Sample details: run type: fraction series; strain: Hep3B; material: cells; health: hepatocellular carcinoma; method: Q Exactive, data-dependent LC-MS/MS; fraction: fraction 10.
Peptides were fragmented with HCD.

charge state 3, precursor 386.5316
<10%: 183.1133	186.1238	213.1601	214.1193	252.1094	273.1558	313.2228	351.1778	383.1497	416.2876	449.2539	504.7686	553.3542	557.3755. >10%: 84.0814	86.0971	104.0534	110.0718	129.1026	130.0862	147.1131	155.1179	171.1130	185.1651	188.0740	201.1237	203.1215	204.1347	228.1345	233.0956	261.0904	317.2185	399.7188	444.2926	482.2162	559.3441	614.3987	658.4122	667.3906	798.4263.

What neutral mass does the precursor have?
Mass (neutral) 1156.573 Da, computed as (m/z − 1.00728) × 3.

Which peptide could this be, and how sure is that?
- MEVMNHVLGK, 0.99

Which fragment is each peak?
147.1131 (y(1)); 204.1347 (y(2)); 317.2185 (y(3)); 416.2876 (y(4)); 667.3906 (y(6)); 798.4263 (y(7)); 399.7188 (y(7)^2); 449.2539 (y(8)^2); 261.0904 (b(2)); 129.1026 (y(1)-18); 130.0862 (y(1)-17); 186.1238 (y(2)-18); 504.7686 (y(9)-18^2); 233.0956 (a(2)); 171.1130 (internal LG); 185.1651 (internal VL-28); 213.1601 (internal VL); 252.1094 (internal NH); 351.1778 (internal NHV); 383.1497 (internal MNH); 482.2162 (internal VMNH); 84.0814 (imm. K-17); 86.0971 (imm. L/I); 104.0534 (imm. M); 110.0718 (imm. H)

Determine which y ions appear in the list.
y1, y2, y3, y4, y6, y7 and y8.